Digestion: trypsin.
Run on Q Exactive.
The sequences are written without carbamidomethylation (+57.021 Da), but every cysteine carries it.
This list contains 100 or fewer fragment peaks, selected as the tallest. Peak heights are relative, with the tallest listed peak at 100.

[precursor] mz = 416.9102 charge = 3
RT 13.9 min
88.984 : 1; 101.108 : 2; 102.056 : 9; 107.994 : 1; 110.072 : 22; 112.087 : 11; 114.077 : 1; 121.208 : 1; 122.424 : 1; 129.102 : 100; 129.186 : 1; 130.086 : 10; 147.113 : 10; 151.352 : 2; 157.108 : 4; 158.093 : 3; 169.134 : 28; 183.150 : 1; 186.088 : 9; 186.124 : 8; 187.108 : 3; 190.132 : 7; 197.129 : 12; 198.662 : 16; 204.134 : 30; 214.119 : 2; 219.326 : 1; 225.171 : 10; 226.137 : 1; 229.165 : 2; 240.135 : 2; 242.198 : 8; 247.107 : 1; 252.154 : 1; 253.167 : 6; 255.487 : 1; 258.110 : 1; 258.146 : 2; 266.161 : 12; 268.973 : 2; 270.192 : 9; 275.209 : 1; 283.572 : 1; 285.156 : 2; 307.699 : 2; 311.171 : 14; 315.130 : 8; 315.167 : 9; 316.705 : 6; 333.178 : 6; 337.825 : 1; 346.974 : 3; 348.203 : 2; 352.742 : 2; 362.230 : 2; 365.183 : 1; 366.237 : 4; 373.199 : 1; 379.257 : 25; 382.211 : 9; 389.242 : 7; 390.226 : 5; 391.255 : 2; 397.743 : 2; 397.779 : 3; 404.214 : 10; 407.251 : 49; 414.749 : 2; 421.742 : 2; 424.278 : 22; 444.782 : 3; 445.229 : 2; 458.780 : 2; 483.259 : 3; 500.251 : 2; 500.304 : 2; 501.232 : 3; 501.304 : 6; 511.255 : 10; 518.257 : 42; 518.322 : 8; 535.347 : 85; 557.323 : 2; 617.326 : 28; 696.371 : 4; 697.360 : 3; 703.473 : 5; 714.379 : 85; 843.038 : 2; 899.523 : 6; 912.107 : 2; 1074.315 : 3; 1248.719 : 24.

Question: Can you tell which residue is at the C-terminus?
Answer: Lysine, i.e. K.

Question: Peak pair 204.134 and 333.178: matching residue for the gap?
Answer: The spacing of 129.044 matches glutamate (E), whose residue mass is 129.043.

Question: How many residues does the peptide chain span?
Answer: It has 11 residues.

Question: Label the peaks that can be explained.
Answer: y1-H2O+ at 129.102, b4+ at 535.347, y7+ at 714.379, b3+ at 407.251, y5+ at 518.257, y2+ at 204.134, y6+ at 617.326, internal PV-CO at 169.134, a3+ at 379.257, p+ at 1248.719, immonium H at 110.072, internal PVN at 311.171, internal HK at 266.161, internal PV at 197.129, immonium R-NH3 at 112.087, y4+ at 404.214, y1-NH3+ at 130.086, y1+ at 147.113, internal PVNAE at 511.255, internal NA at 186.088, b2+ at 270.192, immonium E at 102.056, internal PVNA at 382.211, y3-H2O+ at 315.167, a2+ at 242.198, b4-NH3+ at 518.322, internal NAE at 315.130, y2-H2O+ at 186.124, b3-H2O+ at 389.242, b8-NH3+ at 899.523, y3+ at 333.178, b5++ at 316.705, b2-NH3+ at 253.167, b3-NH3+ at 390.226, y7-H2O+ at 696.371, b6++ at 366.237, y5-NH3+ at 501.232, internal NA-CO at 158.093, y2-NH3+ at 187.108, b8++ at 458.780, immonium K at 101.108, b7-NH3++ at 414.749, b5-H2O++ at 307.699, internal VNA at 285.156, y8++ at 421.742, y5-H2O+ at 500.251, internal VN at 214.119, internal AEG at 258.110

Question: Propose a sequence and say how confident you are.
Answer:
1. RIHKPVNAEGK	confident